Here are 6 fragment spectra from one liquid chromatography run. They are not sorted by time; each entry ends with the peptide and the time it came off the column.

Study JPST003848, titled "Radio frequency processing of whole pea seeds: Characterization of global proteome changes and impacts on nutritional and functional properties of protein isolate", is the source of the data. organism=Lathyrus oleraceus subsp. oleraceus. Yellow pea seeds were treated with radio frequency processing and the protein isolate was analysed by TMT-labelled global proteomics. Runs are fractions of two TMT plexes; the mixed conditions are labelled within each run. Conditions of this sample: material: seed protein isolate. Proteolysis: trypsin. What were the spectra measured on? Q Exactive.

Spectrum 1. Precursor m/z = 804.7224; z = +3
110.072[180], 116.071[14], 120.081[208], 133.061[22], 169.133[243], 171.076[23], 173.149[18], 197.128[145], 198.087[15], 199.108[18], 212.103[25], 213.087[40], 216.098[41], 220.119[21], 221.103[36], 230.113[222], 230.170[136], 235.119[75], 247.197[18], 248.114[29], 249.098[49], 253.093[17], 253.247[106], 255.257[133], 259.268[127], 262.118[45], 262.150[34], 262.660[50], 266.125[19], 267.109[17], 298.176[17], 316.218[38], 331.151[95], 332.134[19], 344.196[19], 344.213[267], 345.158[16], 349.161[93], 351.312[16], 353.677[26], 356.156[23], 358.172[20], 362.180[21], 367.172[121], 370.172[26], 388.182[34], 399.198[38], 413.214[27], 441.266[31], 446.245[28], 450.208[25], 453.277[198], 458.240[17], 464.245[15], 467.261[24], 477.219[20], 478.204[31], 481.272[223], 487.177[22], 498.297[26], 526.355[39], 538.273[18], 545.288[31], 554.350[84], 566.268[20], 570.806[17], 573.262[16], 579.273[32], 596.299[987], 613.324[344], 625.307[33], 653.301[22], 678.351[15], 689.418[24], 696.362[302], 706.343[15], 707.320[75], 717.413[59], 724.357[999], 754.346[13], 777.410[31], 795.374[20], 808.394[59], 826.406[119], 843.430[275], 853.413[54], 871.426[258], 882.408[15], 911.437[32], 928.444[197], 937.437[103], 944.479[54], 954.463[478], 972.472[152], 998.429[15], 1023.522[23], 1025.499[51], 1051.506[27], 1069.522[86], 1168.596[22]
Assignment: [TMT6plex]-NHDQFTPVFNTSAQTQHPN - high
Labelled peaks:
b4+ 724.357
b3+ 596.299
b6-H2O+ 954.463
a4+ 696.362
a5+ 843.430
b1+ 344.213
b5+ 871.426
PV-CO internal 169.133
b2+ 481.272
y2+ 230.113
imm. F 120.081
a2+ 453.277
imm. H 110.072
b6+ 972.472
PV internal 197.128
cleaved tag 230.170
y3+ 367.172
y3-H2O+ 349.161
b7+ 1069.522
HP internal 235.119
b5-H2O+ 853.413
a6+ 944.479
FN internal 262.118
NT internal 216.098
y2-NH3+ 213.087
a1+ 316.218
TSAQ internal 388.182
b3-NH3+ 579.273
y4-NH3+ 478.204
b7-H2O+ 1051.506
b4-H2O++ 353.677
y2-H2O+ 212.103
y1+ 133.061
b8+ 1168.596
QTQ internal 358.172
y4-H2O+ 477.219
y7+ 795.374
PVF internal 344.196
QH internal 266.125
TP internal 199.108
PVFN internal 458.240
HD internal 253.093
TPV internal 298.176
y8+ 882.408
b2-NH3+ 464.245
b4-H2O+ 706.343
NT-H2O internal 198.087
RT (min): 40.3

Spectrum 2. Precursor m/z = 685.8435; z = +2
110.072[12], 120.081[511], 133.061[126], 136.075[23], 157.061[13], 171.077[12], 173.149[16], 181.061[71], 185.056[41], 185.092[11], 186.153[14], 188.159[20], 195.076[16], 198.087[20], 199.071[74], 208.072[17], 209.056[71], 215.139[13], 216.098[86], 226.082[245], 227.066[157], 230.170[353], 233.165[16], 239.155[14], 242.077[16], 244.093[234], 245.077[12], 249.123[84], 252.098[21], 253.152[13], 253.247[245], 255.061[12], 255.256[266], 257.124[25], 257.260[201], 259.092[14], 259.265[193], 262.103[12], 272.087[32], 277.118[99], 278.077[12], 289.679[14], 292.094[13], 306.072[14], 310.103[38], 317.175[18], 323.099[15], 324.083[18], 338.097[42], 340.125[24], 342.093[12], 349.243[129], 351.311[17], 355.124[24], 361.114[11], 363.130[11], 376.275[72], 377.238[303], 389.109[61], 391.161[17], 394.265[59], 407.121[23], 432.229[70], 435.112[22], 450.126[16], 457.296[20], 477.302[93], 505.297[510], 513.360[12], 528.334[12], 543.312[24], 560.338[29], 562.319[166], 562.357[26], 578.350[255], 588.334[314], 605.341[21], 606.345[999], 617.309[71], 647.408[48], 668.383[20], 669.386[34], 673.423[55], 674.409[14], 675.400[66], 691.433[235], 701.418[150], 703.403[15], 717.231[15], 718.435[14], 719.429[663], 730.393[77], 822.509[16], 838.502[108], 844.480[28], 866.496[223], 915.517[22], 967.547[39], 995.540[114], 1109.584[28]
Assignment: [TMT6plex]-FQTLFENEN - high
Labelled peaks:
b3+ 606.345
b4+ 719.429
imm. F 120.081
b2+ 505.297
cleaved tag 230.170
b3-H2O+ 588.334
b1+ 377.238
a3+ 578.350
a4+ 691.433
y2-H2O+ 244.093
b5+ 866.496
b4-H2O+ 701.418
a1+ 349.243
y1+ 133.061
b6+ 995.540
a5+ 838.502
FE internal 277.118
a2+ 477.302
FE-CO internal 249.123
a6+ 967.547
b7+ 1109.584
FEN internal 391.161
TL internal 215.139
y2+ 262.103
y2-NH3+ 245.077
RT (min): 69.5

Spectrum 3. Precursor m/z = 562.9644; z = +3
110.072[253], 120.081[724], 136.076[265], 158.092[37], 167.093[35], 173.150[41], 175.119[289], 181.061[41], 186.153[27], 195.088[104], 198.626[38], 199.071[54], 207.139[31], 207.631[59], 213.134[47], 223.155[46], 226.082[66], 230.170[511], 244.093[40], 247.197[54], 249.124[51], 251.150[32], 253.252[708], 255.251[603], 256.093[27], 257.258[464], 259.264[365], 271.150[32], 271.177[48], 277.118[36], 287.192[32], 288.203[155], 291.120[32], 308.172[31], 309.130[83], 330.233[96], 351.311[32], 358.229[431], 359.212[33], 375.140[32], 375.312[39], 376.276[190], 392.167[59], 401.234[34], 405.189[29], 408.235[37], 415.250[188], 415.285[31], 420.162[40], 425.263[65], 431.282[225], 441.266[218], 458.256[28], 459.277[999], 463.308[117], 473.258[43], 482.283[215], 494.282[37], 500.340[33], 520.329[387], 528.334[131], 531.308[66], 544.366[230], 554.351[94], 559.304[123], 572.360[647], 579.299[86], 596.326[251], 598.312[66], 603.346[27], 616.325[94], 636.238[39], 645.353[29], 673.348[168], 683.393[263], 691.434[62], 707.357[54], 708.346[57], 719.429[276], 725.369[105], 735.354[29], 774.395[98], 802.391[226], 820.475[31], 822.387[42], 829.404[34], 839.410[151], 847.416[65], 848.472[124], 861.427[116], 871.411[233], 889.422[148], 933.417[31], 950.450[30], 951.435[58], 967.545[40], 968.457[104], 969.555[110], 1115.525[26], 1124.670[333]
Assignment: [TMT6plex]-QTLFENENGHIR - high
Labelled peaks:
b2+ 459.277
imm. F 120.081
b3+ 572.360
cleaved tag 230.170
b1+ 358.229
y1+ 175.119
b4+ 719.429
imm. H 110.072
y5+ 596.326
a3+ 544.366
a2+ 431.282
b2-H2O+ 441.266
y4+ 482.283
y2+ 288.203
y7+ 839.410
b5+ 848.472
y6+ 725.369
y8+ 968.457
GH internal 195.088
a1+ 330.233
b3-H2O+ 554.351
y5-NH3+ 579.299
NGH internal 309.130
EN-H2O internal 226.082
y3+ 425.263
a4+ 691.434
y8-NH3+ 951.435
y6-NH3+ 708.346
y6-H2O+ 707.357
FE-CO internal 249.124
y2-NH3+ 271.177
y3++ 213.134
HI-CO internal 223.155
y7-NH3+ 822.387
EN internal 244.093
y3-NH3+ 408.235
y1-NH3+ 158.092
FE internal 277.118
GH-CO internal 167.093
HI internal 251.150
GHI internal 308.172
a5+ 820.475
y8-H2O+ 950.450
y9+ 1115.525
RT (min): 34.8

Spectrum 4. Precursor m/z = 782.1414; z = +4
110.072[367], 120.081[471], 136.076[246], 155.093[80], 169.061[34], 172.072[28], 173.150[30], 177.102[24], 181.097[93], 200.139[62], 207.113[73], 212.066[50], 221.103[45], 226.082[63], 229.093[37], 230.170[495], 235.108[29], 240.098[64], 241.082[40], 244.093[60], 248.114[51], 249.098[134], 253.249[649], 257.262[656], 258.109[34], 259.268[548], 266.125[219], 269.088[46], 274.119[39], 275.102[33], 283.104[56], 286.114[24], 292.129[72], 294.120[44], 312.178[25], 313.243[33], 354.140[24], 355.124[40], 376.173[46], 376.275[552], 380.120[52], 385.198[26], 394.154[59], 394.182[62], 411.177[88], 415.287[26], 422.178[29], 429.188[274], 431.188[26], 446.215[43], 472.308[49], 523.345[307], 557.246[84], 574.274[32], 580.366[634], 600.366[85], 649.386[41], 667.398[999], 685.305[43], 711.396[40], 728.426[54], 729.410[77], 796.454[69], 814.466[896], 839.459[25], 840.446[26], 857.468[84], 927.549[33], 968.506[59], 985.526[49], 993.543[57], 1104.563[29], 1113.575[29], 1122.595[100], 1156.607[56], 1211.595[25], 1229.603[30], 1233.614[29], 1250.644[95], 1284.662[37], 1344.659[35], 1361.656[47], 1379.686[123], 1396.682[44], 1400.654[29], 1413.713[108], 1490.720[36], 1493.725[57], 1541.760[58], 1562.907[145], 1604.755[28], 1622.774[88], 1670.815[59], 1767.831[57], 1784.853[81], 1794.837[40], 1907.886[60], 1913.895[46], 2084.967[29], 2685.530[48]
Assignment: YQHQQGGK[TMT6plex]QEQENEGNNIFSGFK[TMT6plex] - high
Labelled peaks:
y4+ 667.398
y5+ 814.466
y3+ 580.366
y1+ 376.275
cleaved tag 230.170
imm. F 120.081
imm. H 110.072
y2+ 523.345
b3+ 429.188
imm. Y 136.076
QH internal 266.125
b10+ 1413.713
b3-H2O+ 411.177
QGGK[TMT6plex] internal 600.366
b4+ 557.246
b13+ 1784.853
FS-CO internal 207.113
b2+ 292.129
y5-H2O+ 796.454
QE-H2O internal 240.098
EN-H2O internal 226.082
QHQ internal 394.182
EN internal 244.093
b12+ 1670.815
b11+ 1541.760
b13-NH3+ 1767.831
b8+ 1156.607
GGK[TMT6plex] internal 472.308
b14+ 1913.895
b10-NH3+ 1396.682
b5+ 685.305
y4-H2O+ 649.386
b2-H2O+ 274.119
b9+ 1284.662
NN internal 229.093
QE internal 258.109
b2-NH3+ 275.102
y6+ 927.549
b16+ 2084.967
FS internal 235.108
GN internal 172.072
GK[TMT6plex] internal 415.287
GNN internal 286.114
RT (min): 41.6

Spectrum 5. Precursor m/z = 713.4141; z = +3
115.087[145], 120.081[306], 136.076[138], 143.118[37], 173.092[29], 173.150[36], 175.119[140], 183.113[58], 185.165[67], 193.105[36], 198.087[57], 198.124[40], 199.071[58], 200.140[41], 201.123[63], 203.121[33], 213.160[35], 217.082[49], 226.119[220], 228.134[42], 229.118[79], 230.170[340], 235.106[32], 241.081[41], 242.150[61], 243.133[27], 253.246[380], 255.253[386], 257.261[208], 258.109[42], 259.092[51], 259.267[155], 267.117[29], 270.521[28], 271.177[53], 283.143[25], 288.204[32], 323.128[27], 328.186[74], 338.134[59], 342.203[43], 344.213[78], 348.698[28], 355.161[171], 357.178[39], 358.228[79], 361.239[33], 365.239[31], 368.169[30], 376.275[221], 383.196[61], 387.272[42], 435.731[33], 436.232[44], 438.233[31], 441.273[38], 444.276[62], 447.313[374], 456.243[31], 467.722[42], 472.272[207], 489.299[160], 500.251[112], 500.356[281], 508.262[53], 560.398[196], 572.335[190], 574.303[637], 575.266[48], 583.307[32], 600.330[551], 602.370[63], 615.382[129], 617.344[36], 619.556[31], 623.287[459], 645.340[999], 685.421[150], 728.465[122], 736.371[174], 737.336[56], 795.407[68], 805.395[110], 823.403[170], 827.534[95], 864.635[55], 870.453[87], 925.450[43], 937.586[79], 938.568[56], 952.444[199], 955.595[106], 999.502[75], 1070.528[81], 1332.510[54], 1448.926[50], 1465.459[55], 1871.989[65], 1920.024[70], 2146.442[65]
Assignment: [TMT6plex]-QTDAPQEALQVLDIVLR - fairly high
Labelled peaks:
b4+ 645.340
b3+ 574.303
cleaved tag 230.170
y4+ 500.356
PQE internal 355.161
y1+ 175.119
y5+ 615.382
y6+ 728.465
y8+ 955.595
y7+ 827.534
b6+ 870.453
b8+ 1070.528
y8-H2O+ 937.586
b1+ 358.228
b7+ 999.502
VLD internal 328.186
y8-NH3+ 938.568
y2-NH3+ 271.177
LDI internal 342.203
y3+ 387.272
VLDI internal 441.273
a4+ 617.344
y2+ 288.204
QVLD internal 456.243
RT (min): 92.0

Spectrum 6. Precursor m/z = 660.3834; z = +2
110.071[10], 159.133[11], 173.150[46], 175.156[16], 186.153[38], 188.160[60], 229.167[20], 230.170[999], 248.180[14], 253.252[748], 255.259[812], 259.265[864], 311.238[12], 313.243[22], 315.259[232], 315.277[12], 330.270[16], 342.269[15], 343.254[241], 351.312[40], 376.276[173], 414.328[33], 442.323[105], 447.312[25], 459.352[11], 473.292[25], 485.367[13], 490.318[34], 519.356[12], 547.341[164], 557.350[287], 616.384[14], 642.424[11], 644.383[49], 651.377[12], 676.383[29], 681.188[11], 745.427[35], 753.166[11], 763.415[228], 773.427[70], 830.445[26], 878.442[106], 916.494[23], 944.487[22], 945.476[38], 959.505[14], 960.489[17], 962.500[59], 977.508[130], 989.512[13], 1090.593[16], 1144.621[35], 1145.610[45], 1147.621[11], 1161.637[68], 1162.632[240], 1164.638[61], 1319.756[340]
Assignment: [TMT6plex]-IVN[Deamidated]SEGNK[TMT6plex] - high
Labelled peaks:
cleaved tag 230.170
prec+ 1319.756
b3+ 557.350
b1+ 343.254
a1+ 315.259
y5+ 763.415
y1+ 376.276
y3+ 547.341
y7+ 977.508
y6+ 878.442
b2+ 442.323
b5+ 773.427
b4+ 644.383
a5+ 745.427
y2+ 490.318
a2+ 414.328
y4+ 676.383
b6+ 830.445
y2-NH3+ 473.292
a7+ 916.494
b7+ 944.487
y7-NH3+ 960.489
a4+ 616.384
y7-H2O+ 959.505
prec-H2O++ 651.377
RT (min): 34.7